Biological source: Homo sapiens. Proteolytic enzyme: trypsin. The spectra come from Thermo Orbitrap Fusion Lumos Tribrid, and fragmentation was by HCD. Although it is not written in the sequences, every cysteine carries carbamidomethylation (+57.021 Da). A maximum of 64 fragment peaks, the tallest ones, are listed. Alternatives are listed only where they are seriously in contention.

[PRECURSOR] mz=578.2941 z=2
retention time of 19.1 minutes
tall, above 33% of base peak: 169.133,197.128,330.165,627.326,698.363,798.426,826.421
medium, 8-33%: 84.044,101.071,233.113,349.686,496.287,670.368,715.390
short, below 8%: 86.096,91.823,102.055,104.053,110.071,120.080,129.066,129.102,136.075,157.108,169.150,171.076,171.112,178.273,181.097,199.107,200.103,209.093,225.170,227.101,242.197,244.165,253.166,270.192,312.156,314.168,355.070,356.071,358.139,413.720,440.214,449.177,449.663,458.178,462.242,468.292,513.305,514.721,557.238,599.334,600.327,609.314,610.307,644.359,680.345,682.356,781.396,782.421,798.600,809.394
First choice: RLPEMAQPVD (99%)
Mods: none | Share of listed intensity explained: 85% | Bonds covered: 6 of 9 | Organism: Homo sapiens | Stretches of unproven order: R1-L2, P3-E4, V9-D10
Annotation: 84.04: imm E-18, 86.10: imm L/I, 101.07: imm Q, 102.06: imm E, 104.05: imm M, 169.13: int. PV-28, 197.13: int. PV, 199.11: int. PE-28, 200.10: int. AQ, 209.09: int. PE-18, 227.10: int. PE, 233.11: y(2), 242.20: a(2), 253.17: b(2)-17, 270.19: b(2), 312.16: y(3)-18, 314.17: b(5)^2+, 330.17: y(3), 349.69: b(6)^2+, 358.14: int. PEM, 440.21: y(4)-18, 462.24: b(8)^2+, 468.29: a(4), 496.29: b(4), 557.24: int. PEMAQ, 599.33: a(5), 609.31: b(5)-18, 610.31: b(5)-17, 627.33: b(5), 670.37: a(6), 698.36: b(6), 798.43: a(7), 809.39: b(7)-17, 826.42: b(7)